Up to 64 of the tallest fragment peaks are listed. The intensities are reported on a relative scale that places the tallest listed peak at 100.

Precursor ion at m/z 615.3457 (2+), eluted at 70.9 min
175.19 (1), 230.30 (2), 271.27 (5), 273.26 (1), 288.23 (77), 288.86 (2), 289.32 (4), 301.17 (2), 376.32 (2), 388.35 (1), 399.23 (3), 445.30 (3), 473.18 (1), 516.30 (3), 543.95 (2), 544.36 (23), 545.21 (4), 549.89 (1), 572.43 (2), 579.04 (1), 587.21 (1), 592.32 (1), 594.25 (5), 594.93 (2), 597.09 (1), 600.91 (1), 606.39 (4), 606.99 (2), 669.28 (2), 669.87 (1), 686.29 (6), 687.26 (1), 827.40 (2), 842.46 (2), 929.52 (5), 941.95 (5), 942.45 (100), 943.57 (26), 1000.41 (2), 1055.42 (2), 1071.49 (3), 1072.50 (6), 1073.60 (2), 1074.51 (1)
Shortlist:
#1 [TMT6plex]-ASGVPWDLR: 0.99
Chemical formula: C53[13C]4H89N14[15N]O15 | Monoisotopic mass: 1228.6767 Da | Share of listed intensity explained: 82% | Bond coverage: 6 of 8 | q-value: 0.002 | Observed mass: 1228.677 Da | Residues whose order the peaks leave open: S2-G3, P5-W6
Fragment matches:
175.19 1 ?
230.30 2 ?
271.27 5 y2-NH3
273.26 1 ?
288.23 77 y2
288.86 2 ?
289.32 4 ?
301.17 2 b1
376.32 2 ?
388.35 1 ?
399.23 3 ?
445.30 3 b3
473.18 1 ?
516.30 3 a4
543.95 2 ?
544.36 23 b4
545.21 4 b4 isotope
549.89 1 ?
572.43 2 ?
579.04 1 ?
587.21 1 ?
592.32 1 ?
594.25 5 ?
594.93 2 ?
597.09 1 ?
600.91 1 ?
606.39 4 precursor-H2O++
606.99 2 ?
669.28 2 y5-NH3
669.87 1 ?
686.29 6 y5
687.26 1 y5 isotope
827.40 2 b6
842.46 2 ?
929.52 5 y8
941.95 5 ?
942.45 100 b7
943.57 26 b7 isotope
1000.41 2 ?
1055.42 2 b8
1071.49 3 ?
1072.50 6 ?
1073.60 2 ?
1074.51 1 ?

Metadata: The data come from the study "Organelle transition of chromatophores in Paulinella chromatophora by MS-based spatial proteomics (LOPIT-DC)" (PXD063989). In terms of species, the sample is from Paulinella chromatophora. Cleavage enzyme: trypsin. Fragment spectra were generated by CID and measured on Orbitrap Fusion Lumos. MS2 resolution: low (0.5 m/z tolerance).